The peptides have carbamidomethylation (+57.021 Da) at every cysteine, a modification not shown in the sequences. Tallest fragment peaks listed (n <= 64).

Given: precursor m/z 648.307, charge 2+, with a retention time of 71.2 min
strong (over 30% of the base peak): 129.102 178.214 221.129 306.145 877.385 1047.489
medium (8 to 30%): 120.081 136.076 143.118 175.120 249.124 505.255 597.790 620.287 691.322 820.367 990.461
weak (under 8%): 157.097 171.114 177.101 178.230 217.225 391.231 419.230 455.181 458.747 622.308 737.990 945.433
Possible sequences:
1. TFGLGEADCGLR (0.99)
Molecular formula: C54H86N16O19S
Calculated mass: 1294.5976 Da
Explained intensity: 72%
Order not fixed by the main ion series: C9-L11
Ion assignments:
  120.081 imm. F
  143.118 internal GL-CO
  171.114 internal GL
  175.120 y(1)
  221.129 a(2)
  249.124 b(2)
  306.145 b(3)
  419.230 b(4)
  505.255 y(4)
  597.790 y(11)++
  620.287 y(5)
  691.322 y(6)
  820.367 y(7)
  877.385 y(8)
  990.461 y(9)
  1047.489 y(10)

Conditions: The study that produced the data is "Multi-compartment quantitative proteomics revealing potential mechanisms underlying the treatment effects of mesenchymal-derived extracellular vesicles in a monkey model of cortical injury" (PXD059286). Species sampled: Macaca mulatta. Sample conditions: material: depleted plasma; health: cortical injury of primary motor cortex; time: 14 days after injury (before second infusion). Proteolytic enzyme: trypsin. Acquired on Orbitrap Fusion Lumos with HCD.